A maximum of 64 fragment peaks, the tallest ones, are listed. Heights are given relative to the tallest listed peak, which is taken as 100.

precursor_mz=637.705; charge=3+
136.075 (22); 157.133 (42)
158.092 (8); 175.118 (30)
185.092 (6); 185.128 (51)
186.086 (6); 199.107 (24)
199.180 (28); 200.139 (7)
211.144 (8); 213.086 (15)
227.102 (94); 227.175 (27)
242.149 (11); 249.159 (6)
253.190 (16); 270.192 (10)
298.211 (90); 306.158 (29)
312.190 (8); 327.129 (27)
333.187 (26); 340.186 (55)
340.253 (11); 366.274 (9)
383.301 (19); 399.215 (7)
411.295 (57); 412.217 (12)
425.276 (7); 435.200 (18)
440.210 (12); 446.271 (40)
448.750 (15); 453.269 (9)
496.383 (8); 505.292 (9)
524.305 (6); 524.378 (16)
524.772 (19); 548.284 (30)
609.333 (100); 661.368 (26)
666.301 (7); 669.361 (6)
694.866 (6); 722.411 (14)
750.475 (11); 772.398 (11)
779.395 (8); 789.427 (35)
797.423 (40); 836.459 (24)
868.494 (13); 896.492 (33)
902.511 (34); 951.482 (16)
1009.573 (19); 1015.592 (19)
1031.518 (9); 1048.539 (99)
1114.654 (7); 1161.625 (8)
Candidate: ALLILPELPDNIYLSAR
Confidence: 99%
Chemical formula: C89H147N21O25; Calculated mass: 1910.0877 Da
Matched peaks: 136.075 imm(Y), 157.133 a2, 158.092 y1-NH3, 175.118 y1, 185.092 internal PD-CO, 185.128 b2, 199.107 internal PE-CO, 199.180 internal LL-CO, 211.144 internal LP, 213.086 internal PD, 227.102 internal PE, 227.175 internal LL, 298.211 b3, 327.129 internal PDN, 333.187 y3, 340.186 internal LPE, 383.301 a4, 411.295 b4, 440.210 internal LPDN, 446.271 y4, 453.269 internal ILPE, 496.383 a5, 524.378 b5, 524.772 y9(2+), 609.333 y5, 722.411 y6, 750.475 b7, 836.459 y7, 951.482 y8, 1031.518 y9-NH3, 1048.539 y9, 1161.625 y10
Likely also present: RLPGSTGQVLLQLLEMR, 3+, precursor 637.70. Ions: 270.192 b2, 306.158 y2, 435.200 y3, 548.284 y4, 661.368 y5, 669.361 b7, 789.427 y6, 797.423 b8, 896.492 b9, 902.511 y7, 1009.573 b10, 1015.592 y8, 1114.654 y9

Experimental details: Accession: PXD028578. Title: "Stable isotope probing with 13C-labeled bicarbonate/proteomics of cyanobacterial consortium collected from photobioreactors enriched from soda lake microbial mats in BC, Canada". Experimental condition: organism: cyanobacterial consortium (Candidatus Phormidium alkaliphilum with heterotrophic bacteria); material: cell pellet; treatment: 13C-bicarbonate (2% 13C); setting: stirred photobioreactor, 16:8 h light:dark. Cleaved with trypsin. Instrument used: Q Exactive. Fragmentation used: HCD.